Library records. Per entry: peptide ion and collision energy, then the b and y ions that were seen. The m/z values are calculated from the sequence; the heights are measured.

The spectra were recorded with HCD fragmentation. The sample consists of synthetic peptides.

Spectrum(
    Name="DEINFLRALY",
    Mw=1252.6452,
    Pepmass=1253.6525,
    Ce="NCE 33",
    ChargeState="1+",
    peak_list=[
    (358.161, 8, "b3"),
    (472.204, 22, "b4"),
    (619.272, 27, "b5"),
    (782.456, 9, "y6"),
    (888.457, 31, "b7"),
    (1009.583, 45, "y8"),
    (1072.579, 17, "b9"),
    (1138.625, 100, "y9")
]
)

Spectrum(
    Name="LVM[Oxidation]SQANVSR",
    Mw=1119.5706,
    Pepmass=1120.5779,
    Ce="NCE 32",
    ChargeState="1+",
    peak_list=[
    (175.119, 100, "y1"),
    (213.160, 23, "b2"),
    (262.151, 16, "y2"),
    (360.195, 18, "b3"),
    (361.219, 16, "y3"),
    (475.262, 23, "y4"),
    (546.299, 22, "y5"),
    (646.323, 18, "b6"),
    (674.358, 57, "y6"),
    (760.366, 18, "b7"),
    (761.390, 56, "y7"),
    (859.434, 18, "b8")
]
)

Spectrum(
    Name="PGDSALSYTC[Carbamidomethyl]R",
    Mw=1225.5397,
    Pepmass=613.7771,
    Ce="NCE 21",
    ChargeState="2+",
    peak_list=[
    (155.081, 10, "b2"),
    (175.119, 5, "y1"),
    (270.108, 41, "b3"),
    (335.150, 6, "y2"),
    (357.140, 18, "b4"),
    (428.178, 39, "b5"),
    (436.197, 19, "y3"),
    (541.262, 49, "b6"),
    (565.251, 1, "y10^2"),
    (599.261, 37, "y4"),
    (628.294, 19, "b7"),
    (686.293, 100, "y5"),
    (791.357, 7, "b8"),
    (799.377, 68, "y6"),
    (870.414, 25, "y7"),
    (892.405, 3, "b9"),
    (957.446, 21, "y8"),
    (1052.435, 3, "b10"),
    (1072.473, 16, "y9"),
    (1129.494, 18, "y10")
]
)

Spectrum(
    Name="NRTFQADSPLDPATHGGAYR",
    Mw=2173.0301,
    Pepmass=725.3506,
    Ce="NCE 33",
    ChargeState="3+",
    peak_list=[
    (175.119, 12, "y1"),
    (271.151, 2, "b2"),
    (324.167, 6, "b5^2"),
    (330.664, 30, "y6^2"),
    (338.182, 2, "y2"),
    (381.188, 22, "y7^2"),
    (416.707, 10, "y8^2"),
    (417.199, 11, "b7^2"),
    (460.715, 8, "b8^2"),
    (465.233, 100, "y9^2"),
    (466.241, 19, "y4"),
    (509.241, 4, "b9^2"),
    (519.267, 7, "b4"),
    (522.747, 10, "y10^2"),
    (523.262, 48, "y5"),
    (627.815, 11, "y12^2"),
    (647.326, 14, "b5"),
    (660.321, 33, "y6"),
    (671.331, 5, "y13^2"),
    (671.823, 7, "b12^2"),
    (707.341, 3, "b13^2"),
    (718.363, 8, "b6"),
    (761.369, 27, "y7"),
    (826.395, 3, "b15^2"),
    (832.406, 17, "y8"),
    (833.390, 52, "b7"),
    (920.422, 48, "b8"),
    (929.459, 80, "y9"),
    (1044.486, 20, "y10"),
    (1130.559, 8, "b10"),
    (1157.570, 4, "y11"),
    (1245.586, 65, "b11"),
    (1254.623, 3, "y12")
]
)

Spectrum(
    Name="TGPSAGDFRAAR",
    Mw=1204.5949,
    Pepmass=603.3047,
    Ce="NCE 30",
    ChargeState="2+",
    peak_list=[
    (159.076, 10, "b2"),
    (175.119, 55, "y1"),
    (246.156, 6, "y2"),
    (256.129, 7, "b3"),
    (317.193, 15, "y3"),
    (343.161, 3, "b4"),
    (368.198, 6, "y6^2"),
    (396.709, 4, "y7^2"),
    (414.198, 12, "b5"),
    (432.228, 6, "y8^2"),
    (524.270, 91, "y10^2"),
    (552.781, 60, "y11^2"),
    (586.247, 49, "b7"),
    (620.363, 100, "y5"),
    (735.390, 3, "y6"),
    (792.411, 15, "y7"),
    (863.448, 8, "y8"),
    (889.416, 10, "b9"),
    (950.480, 6, "y9"),
    (1031.490, 45, "b11"),
    (1047.533, 3, "y10")
]
)

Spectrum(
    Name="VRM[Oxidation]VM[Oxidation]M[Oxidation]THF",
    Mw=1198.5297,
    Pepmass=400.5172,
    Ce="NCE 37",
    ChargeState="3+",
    peak_list=[
    (166.086, 70, "y1"),
    (202.110, 38, "b3^2"),
    (256.177, 84, "b2"),
    (276.118, 3, "y4^2"),
    (303.145, 100, "y2"),
    (403.212, 83, "b3"),
    (404.193, 36, "y3"),
    (502.281, 49, "b4"),
    (551.228, 15, "y4"),
    (649.316, 4, "b5"),
    (698.264, 3, "y5")
]
)

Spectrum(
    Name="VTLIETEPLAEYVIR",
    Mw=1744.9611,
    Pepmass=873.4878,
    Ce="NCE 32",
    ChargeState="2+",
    peak_list=[
    (175.119, 12, "y1"),
    (201.123, 13, "b2"),
    (288.203, 5, "y2"),
    (314.207, 14, "b3"),
    (387.271, 3, "y3"),
    (427.292, 7, "b4"),
    (480.779, 4, "y8^2"),
    (550.335, 10, "y4"),
    (556.334, 3, "b5"),
    (657.382, 2, "b6"),
    (679.377, 6, "y5"),
    (750.414, 8, "y6"),
    (786.424, 2, "b7"),
    (863.499, 3, "y7"),
    (960.551, 100, "y8"),
    (1089.594, 20, "y9"),
    (1190.642, 40, "y10"),
    (1319.684, 41, "y11"),
    (1432.768, 12, "y12"),
    (1545.852, 3, "y13"),
    (1646.900, 1, "y14")
]
)

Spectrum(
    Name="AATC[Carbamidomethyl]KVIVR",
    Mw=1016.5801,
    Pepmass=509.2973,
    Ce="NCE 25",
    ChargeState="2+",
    peak_list=[
    (143.081, 12, "b2"),
    (175.119, 18, "y1"),
    (244.129, 8, "b3"),
    (274.187, 8, "y2"),
    (387.271, 15, "y3"),
    (387.736, 19, "y6^2"),
    (404.160, 4, "b4"),
    (438.260, 100, "y7^2"),
    (473.779, 29, "y8^2"),
    (486.340, 27, "y4"),
    (532.255, 4, "b5"),
    (614.435, 20, "y5"),
    (631.323, 8, "b6"),
    (744.407, 6, "b7"),
    (774.465, 21, "y6"),
    (843.476, 8, "b8"),
    (875.513, 22, "y7")
]
)

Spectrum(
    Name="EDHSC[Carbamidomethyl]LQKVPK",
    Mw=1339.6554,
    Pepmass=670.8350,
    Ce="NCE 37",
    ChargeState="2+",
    peak_list=[
    (147.113, 22, "y1"),
    (244.166, 100, "y2"),
    (343.234, 5, "y3"),
    (382.136, 13, "b3"),
    (469.168, 7, "b4"),
    (471.329, 2, "y4"),
    (548.800, 3, "y9^2"),
    (599.388, 1, "y5"),
    (629.198, 13, "b5"),
    (712.472, 1, "y6"),
    (742.282, 17, "b6"),
    (870.341, 16, "b7"),
    (872.502, 1, "y7"),
    (959.534, 3, "y8"),
    (998.436, 7, "b8"),
    (1097.504, 3, "b9")
]
)